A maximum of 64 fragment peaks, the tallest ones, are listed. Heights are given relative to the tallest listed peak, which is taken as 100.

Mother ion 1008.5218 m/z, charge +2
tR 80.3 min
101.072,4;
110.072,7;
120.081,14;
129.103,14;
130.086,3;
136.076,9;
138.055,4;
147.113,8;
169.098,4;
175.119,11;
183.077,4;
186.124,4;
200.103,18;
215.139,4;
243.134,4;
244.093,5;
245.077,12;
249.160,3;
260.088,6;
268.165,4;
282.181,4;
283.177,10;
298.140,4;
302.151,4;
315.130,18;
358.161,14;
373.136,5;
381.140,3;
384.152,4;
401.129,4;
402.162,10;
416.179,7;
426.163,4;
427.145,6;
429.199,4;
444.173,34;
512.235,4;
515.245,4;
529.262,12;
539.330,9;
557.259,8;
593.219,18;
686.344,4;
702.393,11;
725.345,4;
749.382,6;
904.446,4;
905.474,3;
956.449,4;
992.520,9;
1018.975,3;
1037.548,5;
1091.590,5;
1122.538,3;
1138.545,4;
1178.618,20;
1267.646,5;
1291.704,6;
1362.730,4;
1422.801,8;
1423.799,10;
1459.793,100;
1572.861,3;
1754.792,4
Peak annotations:
y(7): 749.382
y(8): 905.474
y(9): 992.520
y(10): 1091.590
y(11): 1178.618
y(12): 1291.704
y(13): 1362.730
y(14): 1459.793
y(15): 1572.861
b(2): 200.103
b(3): 315.130
b(4): 444.173
b(5): 557.259
b(7): 725.345
b(12): 1267.646
b(2)-17: 183.077
b(4)-18: 426.163
b(4)-17: 427.145
a(4): 416.179
a(5): 529.262
internal-PA: 169.098
internal-EI-28: 215.139
internal-EI: 243.134
internal-QD: 244.093
internal-DE: 245.077
internal-IPA: 282.181
internal-DEI: 358.161
internal-QDE: 373.136
Q immonium: 101.072
F immonium: 120.081
ID: AQDEIPALSVSRPQTGLSF (prob. 0.99)
PTMs: none | Molecular formula: C88H142N24O30 | Precursor error: -1.6 ppm | Cleavages seen: 11 of 18 | Stretches of unproven order: A1-Q2, P13-F19

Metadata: Sample source (organism): Homo sapiens. Sample conditions: material: bladder tissue; method: LC-MS/MS, Q Exactive HF. Ion dissociation was performed by HCD.